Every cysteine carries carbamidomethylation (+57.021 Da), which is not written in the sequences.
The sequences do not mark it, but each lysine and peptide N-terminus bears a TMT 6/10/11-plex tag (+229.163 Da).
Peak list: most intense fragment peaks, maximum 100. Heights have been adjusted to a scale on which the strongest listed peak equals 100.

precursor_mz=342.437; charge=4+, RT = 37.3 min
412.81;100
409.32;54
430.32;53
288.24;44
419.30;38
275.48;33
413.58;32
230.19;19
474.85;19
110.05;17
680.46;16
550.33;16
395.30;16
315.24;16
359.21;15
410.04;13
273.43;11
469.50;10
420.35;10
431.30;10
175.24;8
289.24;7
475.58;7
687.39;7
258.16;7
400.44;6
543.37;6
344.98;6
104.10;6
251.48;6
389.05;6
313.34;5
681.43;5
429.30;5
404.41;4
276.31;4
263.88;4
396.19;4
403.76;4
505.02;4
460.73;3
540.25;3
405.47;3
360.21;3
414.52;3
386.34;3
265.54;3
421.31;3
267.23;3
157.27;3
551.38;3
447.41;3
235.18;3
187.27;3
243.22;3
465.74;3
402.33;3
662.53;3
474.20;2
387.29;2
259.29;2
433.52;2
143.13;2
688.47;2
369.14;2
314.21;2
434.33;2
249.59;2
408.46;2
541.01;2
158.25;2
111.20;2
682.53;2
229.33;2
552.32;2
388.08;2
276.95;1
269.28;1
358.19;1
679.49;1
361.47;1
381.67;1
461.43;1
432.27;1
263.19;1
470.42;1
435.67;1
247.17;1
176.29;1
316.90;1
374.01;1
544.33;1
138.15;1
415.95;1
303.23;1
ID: EAIHHMMIR
Confidence: 99%
Formula: C56[13C]4H100N17[15N]O14S2
Calculated monoisotopic mass: 1365.7212 Da
Matched intensity: 66%
Cleavages seen: 8 of 8
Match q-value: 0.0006
Observed mass: 1365.719 Da
Stretches of unproven order: none
Fragment ions: {"175.24": "y1", "288.24": "y2", "419.30": "y3", "550.33": "y4", "687.39": "y5", "230.19": "y5^3", "412.81": "y6^2", "469.50": "y7^2", "359.21": "b1", "430.32": "b2", "543.37": "b3", "680.46": "b4", "409.32": "b5^2", "273.43": "b5^3", "474.85": "b6^2", "275.48": "y6^3 or y4^2", "104.10": "imm. M", "110.05": "imm. H", "360.21": "b1+i", "420.35": "y3+i", "431.30": "b2+i", "544.33": "b3+i", "551.38": "y4+i", "681.43": "b4+i", "688.47": "y5+i"}

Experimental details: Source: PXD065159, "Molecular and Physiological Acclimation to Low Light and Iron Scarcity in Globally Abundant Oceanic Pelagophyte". This sample is of Pelagomonas calceolata origin. Sample conditions: strain: CCMP1756; material: cells; medium: Aquil synthetic seawater; mixed conditions: iron replete, deplete and resupply at high and low light, day and night, plus pooled reference; fraction: 4. Digestion protease: trypsin. How were the spectra acquired? On LTQ Orbitrap Velos, using CID. Fragments were measured at unit resolution, so match them within 0.5 m/z.